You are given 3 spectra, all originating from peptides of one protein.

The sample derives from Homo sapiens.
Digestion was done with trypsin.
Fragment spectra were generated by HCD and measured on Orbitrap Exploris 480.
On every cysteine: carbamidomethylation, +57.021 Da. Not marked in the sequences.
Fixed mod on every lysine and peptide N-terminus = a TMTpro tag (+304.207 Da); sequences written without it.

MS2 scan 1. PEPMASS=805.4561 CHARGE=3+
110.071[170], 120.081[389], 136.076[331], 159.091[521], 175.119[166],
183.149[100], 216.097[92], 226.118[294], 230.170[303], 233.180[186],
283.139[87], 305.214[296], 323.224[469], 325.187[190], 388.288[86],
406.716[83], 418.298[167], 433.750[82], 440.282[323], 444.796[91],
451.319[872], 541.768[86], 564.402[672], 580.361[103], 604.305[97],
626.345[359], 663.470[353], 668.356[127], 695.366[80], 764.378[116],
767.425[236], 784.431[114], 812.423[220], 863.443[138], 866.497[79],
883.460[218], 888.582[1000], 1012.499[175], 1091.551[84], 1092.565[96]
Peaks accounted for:
- 136.076: imm Y
- 159.091: imm W
- 216.097: internal TN
- 226.118: internal PQ
- 305.214: tag ion
- 325.187: internal NLP
- 440.282: a1
- 444.796: y5(2+)
- 451.319: y1
- 564.402: y2
- 626.345: b3
- 663.470: y3
- 784.431: a4
- 812.423: b4
- 883.460: b5
- 888.582: y5
- 1012.499: b6
Best match: YSAWAESVTNLPQVIK
Estimated probability: 99%

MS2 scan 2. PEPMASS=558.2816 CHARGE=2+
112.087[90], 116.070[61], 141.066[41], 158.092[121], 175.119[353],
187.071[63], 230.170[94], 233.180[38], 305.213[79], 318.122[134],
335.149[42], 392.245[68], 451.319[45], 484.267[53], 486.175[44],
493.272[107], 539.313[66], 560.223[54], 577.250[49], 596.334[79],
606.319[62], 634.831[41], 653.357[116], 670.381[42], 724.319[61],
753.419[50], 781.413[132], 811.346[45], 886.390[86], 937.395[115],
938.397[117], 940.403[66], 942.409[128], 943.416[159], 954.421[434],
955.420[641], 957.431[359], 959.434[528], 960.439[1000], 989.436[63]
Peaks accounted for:
- 112.087: imm R-NH3
- 158.092: y1-NH3
- 175.119: y1
- 305.213: tag ion
- 318.122: y2-NH3
- 335.149: y2
- 392.245: b1
- 539.313: b2
- 560.223: y5-NH3
- 577.250: y5
- 596.334: b3
- 653.357: b4
- 724.319: y6
- 753.419: a5
- 781.413: b5
Best match: SFGGQCR
Estimated probability: 99%

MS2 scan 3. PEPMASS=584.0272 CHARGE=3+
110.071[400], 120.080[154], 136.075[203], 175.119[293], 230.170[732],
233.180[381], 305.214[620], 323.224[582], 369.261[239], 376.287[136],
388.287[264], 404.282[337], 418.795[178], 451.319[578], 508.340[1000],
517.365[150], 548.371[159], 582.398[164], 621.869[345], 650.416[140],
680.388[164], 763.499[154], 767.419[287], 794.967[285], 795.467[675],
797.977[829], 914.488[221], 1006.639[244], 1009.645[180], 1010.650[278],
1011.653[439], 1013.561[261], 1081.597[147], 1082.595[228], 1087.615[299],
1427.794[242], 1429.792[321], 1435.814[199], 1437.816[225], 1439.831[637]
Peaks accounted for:
- 120.080: imm F
- 305.214: tag ion
- 369.261: b1(2+)
- 418.795: b2(2+)
- 451.319: y1
- 508.340: y2
- 621.869: b6(2+)
- 680.388: y4
- 767.419: y5
- 914.488: y6
- 1013.561: y7
Best match: KVFSGDGK
Estimated probability: 99%

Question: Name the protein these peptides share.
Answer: Complement component C7 (C7, P10643).

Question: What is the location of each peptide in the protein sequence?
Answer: SFGGQCR (160-166), KVFSGDGK (167-174), YSAWAESVTNLPQVIK (403-418).

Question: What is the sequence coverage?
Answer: 31/843 residues (4%).